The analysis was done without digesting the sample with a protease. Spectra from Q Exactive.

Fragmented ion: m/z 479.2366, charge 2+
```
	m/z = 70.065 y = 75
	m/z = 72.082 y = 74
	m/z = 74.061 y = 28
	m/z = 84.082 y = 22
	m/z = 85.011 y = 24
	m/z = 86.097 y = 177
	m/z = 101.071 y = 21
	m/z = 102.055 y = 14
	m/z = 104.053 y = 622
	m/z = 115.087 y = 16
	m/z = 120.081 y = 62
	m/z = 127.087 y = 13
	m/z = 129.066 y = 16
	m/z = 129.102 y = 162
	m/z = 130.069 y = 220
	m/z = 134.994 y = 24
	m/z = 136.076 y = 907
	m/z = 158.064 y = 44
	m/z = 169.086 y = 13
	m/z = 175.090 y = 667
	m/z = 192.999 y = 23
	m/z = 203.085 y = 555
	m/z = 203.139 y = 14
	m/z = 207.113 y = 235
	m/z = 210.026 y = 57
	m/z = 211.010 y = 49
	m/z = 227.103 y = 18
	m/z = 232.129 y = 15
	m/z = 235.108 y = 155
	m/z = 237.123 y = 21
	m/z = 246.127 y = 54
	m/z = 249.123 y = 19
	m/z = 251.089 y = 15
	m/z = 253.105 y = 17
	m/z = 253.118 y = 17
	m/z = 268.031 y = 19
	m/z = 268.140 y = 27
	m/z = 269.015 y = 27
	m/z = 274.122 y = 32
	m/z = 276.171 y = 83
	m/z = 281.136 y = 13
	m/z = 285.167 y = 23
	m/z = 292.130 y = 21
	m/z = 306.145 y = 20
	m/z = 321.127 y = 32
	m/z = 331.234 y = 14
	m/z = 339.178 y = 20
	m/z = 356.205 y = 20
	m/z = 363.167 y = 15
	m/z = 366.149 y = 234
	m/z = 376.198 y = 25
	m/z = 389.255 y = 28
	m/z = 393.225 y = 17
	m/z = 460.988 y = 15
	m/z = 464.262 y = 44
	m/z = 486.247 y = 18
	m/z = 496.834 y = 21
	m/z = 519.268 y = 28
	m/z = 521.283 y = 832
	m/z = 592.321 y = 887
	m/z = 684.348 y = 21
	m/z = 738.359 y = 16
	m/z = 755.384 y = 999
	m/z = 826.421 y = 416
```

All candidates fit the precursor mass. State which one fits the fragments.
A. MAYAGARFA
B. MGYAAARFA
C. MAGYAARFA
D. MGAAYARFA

Choice A, MAYAGARFA. The b and y ions that match come to 9 for A, 4 for B, 6 for C and 4 for D.

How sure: 99%
Peak annotations: {"int(AG-CO)": 101.07, "immonium M": 104.05, "immonium F": 120.08, "int(AG)": 129.07, "immonium Y": 136.08, "a2": 175.09, "b2": 203.09, "int(AY-CO)": 207.11, "int(AY)": 235.11, "y2": 237.12, "int(GAR)": 285.17, "int(YAG)": 292.13, "int(AYA)": 306.15, "int(AGAR)": 356.21, "int(AYAG)": 363.17, "b3": 366.15, "y3-NH3": 376.20, "y3": 393.23, "y4": 464.26, "y5": 521.28, "y6": 592.32, "y7-NH3": 738.36, "y7": 755.38, "y8": 826.42}